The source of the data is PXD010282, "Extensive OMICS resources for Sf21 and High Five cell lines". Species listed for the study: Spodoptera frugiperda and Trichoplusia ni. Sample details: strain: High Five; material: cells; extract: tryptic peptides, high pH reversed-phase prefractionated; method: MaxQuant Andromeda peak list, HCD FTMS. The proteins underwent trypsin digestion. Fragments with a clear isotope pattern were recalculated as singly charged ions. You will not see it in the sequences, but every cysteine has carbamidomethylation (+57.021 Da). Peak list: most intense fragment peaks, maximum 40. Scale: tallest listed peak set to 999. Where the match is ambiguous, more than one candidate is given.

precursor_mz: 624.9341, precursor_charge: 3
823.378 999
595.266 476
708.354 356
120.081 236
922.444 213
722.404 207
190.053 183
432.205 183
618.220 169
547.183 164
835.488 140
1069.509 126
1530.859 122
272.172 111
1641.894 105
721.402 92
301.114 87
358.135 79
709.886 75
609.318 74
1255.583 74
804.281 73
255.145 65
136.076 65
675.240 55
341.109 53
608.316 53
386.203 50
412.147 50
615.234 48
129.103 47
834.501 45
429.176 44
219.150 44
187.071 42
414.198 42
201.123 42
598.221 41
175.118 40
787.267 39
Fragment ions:
120.081,imm(F)
136.076,imm(Y)
175.118,y1
187.071,int. DA
190.053,b1
255.145,y2-NH3
272.172,y2
301.114,int. NDA
358.135,int. QND
429.176,int. QNDA
432.205,y3
547.183,b4
595.266,y4
618.220,b5
675.240,b6
708.354,y5
787.267,b7-NH3
804.281,b7
823.378,y6
922.444,y7
1069.509,y8
1255.583,y10
Shortlist:
#1 [+42.0106]-M[+15.9949]QNDAGEFVDLYCPR, 99%
Precursor mass error: -0.7 ppm | Share of listed intensity explained: 74% | Bonds covered: 12 of 14 | Observed mass: 1871.780 Da